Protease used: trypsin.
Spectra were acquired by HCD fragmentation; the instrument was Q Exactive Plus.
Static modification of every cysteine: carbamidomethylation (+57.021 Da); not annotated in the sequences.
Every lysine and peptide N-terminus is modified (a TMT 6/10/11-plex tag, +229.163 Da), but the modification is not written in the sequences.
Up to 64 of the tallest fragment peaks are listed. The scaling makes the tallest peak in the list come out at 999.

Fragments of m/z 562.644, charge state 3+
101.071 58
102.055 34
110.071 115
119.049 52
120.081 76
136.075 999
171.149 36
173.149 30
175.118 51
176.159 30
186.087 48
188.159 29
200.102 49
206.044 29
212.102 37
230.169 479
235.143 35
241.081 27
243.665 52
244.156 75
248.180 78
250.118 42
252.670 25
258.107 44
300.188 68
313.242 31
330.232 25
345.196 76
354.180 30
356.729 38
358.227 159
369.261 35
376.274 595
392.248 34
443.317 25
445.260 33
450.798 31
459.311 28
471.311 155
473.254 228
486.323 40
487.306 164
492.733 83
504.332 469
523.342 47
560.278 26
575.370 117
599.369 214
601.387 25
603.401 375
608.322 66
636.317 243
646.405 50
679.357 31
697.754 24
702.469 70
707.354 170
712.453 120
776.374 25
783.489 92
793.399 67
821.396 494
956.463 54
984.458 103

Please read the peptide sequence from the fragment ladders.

The precursor has m/z 562.644 and charge 3+, which gives a neutral mass of 1684.910 Da.

The y ions, taken from the C-terminus, build up from water plus a proton (19.018):
y1 376.274: +357.256 = K(+229.16)
y2 504.332: +128.058 = Q
y3 603.401: +99.069 = V
y4 702.469: +99.068 = V
Intact peptide (MH+) less the final y ion: 983.45 = residues left unassigned

The b series goes from the N-terminus, and its starting value is a proton (1.007):
b1 345.196: +344.189 = D with the terminal +229.16
b2 473.254: +128.058 = Q
b3 636.317: +163.063 = Y
b4 707.354: +71.037 = A
b5 821.396: +114.042 = N
b6 984.458: +163.062 = Y

We match the spectrum to DQYANYVVQK, calculated mass 1684.919 Da.

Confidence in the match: very high
Fragment ions: 376.274 is y1+ | 504.332 is y2+ | 252.670 is y2++ | 603.401 is y3+ | 702.469 is y4+ | 345.196 is b1+ | 473.254 is b2+ | 636.317 is b3+ | 707.354 is b4+ | 821.396 is b5+ | 984.458 is b6+ | 486.323 is y2-H2O+ | 487.306 is y2-NH3+ | 244.156 is y2-NH3++ | 445.260 is a2+ | 608.322 is a3+ | 679.357 is a4+ | 793.399 is a5+ | 956.463 is a6+ | 186.087 is AN internal | 101.071 is imm. Q | 136.075 is imm. Y | 230.169 is tag ion